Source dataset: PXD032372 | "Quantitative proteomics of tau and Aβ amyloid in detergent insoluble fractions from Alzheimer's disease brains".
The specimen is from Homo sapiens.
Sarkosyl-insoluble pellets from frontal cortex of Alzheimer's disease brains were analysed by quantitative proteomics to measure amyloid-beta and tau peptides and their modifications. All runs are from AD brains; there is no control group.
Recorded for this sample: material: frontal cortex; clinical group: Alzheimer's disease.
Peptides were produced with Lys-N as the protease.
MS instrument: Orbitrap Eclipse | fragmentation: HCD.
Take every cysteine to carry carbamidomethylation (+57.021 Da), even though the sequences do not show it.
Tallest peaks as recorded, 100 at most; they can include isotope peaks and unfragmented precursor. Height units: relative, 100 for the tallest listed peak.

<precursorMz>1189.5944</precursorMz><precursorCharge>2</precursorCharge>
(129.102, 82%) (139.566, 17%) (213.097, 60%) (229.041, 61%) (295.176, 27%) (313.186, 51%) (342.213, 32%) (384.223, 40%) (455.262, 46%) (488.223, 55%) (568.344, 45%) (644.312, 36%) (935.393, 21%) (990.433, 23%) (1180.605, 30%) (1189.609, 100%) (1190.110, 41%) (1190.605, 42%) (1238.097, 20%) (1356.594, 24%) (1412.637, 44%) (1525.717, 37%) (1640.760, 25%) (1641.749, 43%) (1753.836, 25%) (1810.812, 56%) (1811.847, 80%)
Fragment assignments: 213.097 -> y2 | 295.176 -> b3-18 | 313.186 -> b3 | 342.213 -> int(KAAA) | 384.223 -> b4 | 455.262 -> b5 | 488.223 -> y4 | 568.344 -> b6 | 644.312 -> y6 | 990.433 -> y9 | 1180.605 -> precursor-18^2 | 1412.637 -> y13 | 1525.717 -> y14 | 1640.760 -> y15 | 1641.749 -> y15 13C | 1753.836 -> y16 | 1810.812 -> y17
Peptide call: [+42.0106]-AKAAAIGIDLGTTYSCVGVFQHG
Probability: 98%
Elemental formula: C105H164N28O33S; Backbone bonds with an ion: 12 of 22; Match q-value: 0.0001; Species: Homo sapiens; Precursor neutral mass: 2377.174 Da; Stretches of unproven order: A1-A3, G11-Y14, S15-V17, G18-V19, F20-Q21, H22-G23